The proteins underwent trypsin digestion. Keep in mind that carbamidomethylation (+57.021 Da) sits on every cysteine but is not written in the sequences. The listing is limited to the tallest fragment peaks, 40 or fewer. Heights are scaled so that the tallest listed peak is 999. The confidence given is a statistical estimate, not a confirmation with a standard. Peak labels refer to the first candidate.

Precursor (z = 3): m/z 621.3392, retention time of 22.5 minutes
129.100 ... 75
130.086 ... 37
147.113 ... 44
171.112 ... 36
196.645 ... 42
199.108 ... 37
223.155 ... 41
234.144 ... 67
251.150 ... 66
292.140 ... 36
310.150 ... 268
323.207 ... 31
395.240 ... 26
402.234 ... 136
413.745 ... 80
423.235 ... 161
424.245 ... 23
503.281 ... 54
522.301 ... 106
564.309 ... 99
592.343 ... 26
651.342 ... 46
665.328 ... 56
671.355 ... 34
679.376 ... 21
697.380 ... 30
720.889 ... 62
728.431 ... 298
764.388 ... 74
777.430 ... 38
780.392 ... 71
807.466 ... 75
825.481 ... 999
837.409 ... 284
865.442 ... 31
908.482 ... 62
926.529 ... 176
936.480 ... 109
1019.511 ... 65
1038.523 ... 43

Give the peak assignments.
147.113 y1 +K; 234.144 y2 +S; 402.234 y4 +PA; 503.281 y5 +T; 728.431 y7 +PK; 825.481 y8 +P; 926.529 y9 +T; 310.150 b3 +TAH; 423.235 b4 +L; 522.301 b5 +V; 651.342 b6 +E; 780.392 b7 +E; 837.409 b8 +G; 936.480 b9 +V; 129.100 y1-H2O; 130.086 y1-NH3; 807.466 y8-H2O; 292.140 b3-H2O; 1019.511 b10-H2O; 671.355 b13-H2O(2+); 395.240 a4; 908.482 a9; 171.112 int(TP-CO); 199.108 int(TP); 223.155 int(HL-CO); 251.150 int(HL); 323.207 int(PPK); 592.343 int(PPKTPA)

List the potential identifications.
TAHLVEEGVTPPKTPASK
Est. probability: 0.99

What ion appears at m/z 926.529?
m/z 926.529 represents y9, namely the last 9 residues (TPPKTPASK), charge 1+.